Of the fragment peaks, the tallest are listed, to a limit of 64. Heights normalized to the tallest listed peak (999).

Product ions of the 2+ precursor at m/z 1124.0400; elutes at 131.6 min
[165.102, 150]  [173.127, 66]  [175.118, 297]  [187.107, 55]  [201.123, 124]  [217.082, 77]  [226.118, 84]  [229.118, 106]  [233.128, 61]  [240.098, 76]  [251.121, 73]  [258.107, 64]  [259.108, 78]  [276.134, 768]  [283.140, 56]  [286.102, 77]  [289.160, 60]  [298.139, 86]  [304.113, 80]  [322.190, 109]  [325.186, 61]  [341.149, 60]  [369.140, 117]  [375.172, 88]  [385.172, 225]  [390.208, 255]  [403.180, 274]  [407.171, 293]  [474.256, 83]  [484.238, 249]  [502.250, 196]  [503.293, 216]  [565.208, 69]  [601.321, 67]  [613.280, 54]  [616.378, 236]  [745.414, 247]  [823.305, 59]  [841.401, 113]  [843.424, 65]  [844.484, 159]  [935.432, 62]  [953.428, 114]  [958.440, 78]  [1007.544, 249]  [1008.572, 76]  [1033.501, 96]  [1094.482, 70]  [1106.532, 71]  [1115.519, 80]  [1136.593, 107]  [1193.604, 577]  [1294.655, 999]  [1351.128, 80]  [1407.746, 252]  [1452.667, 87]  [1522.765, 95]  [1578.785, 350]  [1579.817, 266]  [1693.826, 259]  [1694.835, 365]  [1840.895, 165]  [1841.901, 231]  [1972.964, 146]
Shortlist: {"FQMFDGNITGEYVELLTNR": "firm"}
Modifications: none | Theoretical neutral mass: 2246.0678 Da | Mass error: -1.0 ppm | Matched intensity: 63% | Bonds covered: 16 of 18 | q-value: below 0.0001 | Neutral mass: 2246.065 Da | Stretches of unproven order: F1-Q2, G6-N7
Fragment assignments: 1294.655 (y11), 276.134 (b2), 1193.604 (y10), 1694.835 (y15 M+1), 1578.785 (y14), 175.118 (y1), 407.171 (b3), 1693.826 (y15), 390.208 (y3), 1407.746 (y12), 1007.544 (y8), 745.414 (y6), 616.378 (y5), 1841.901 (y16 M+1), 503.293 (y4), 1840.895 (y16), 844.484 (y7), 201.123 (int. VE-28), 953.428 (b8), 1136.593 (y9), 229.118 (int. VE), 1115.519 (precursor-17^2+), 259.108 (b2-17), 289.160 (y2), 823.305 (b7-17)

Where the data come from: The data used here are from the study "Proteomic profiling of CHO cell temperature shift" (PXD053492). The sample originates from Cricetulus griseus. Sample details: strain: CHO-K1 (monoclonal antibody producing); material: cells; medium: SFM-II; treatment: 37 °C (no shift). Digested with trypsin. Instrument: Orbitrap Eclipse (fragmentation by HCD).